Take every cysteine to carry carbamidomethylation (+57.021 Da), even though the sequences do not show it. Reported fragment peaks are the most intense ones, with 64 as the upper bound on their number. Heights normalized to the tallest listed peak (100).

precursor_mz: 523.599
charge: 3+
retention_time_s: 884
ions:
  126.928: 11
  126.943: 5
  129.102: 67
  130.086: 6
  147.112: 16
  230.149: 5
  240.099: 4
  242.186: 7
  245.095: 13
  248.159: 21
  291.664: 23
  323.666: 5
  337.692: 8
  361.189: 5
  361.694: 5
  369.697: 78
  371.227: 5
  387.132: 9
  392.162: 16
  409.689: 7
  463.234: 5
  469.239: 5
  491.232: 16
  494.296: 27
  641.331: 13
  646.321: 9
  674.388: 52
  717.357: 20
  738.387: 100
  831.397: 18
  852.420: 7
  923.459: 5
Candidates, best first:
1. LKEQM(+15.99)ANPM(+15.99)FVTK (confidence 99%)
Elemental formula: C68H113N17O21S2
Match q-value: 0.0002
Order not fixed by the main ion series: L1-K2, Q4-M5, F10-V11
Fragment matches:
m/z 147.112: y1
m/z 248.159: y2
m/z 494.296: y4
m/z 641.331: y5
m/z 738.387: y6
m/z 369.697: y6++
m/z 852.420: y7
m/z 923.459: y8
m/z 242.186: b2
m/z 371.227: b3
m/z 646.321: b5
m/z 323.666: b5++
m/z 717.357: b6
m/z 831.397: b7
m/z 129.102: y1-H2O
m/z 130.086: y1-NH3
m/z 230.149: y2-H2O
m/z 674.388: y6-CH4SO
m/z 245.095: int. PM(+15.99)
m/z 392.162: int. PM(+15.99)F
m/z 491.232: int. PM(+15.99)FV

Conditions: Proteins were digested with trypsin. Method used for fragmentation: HCD.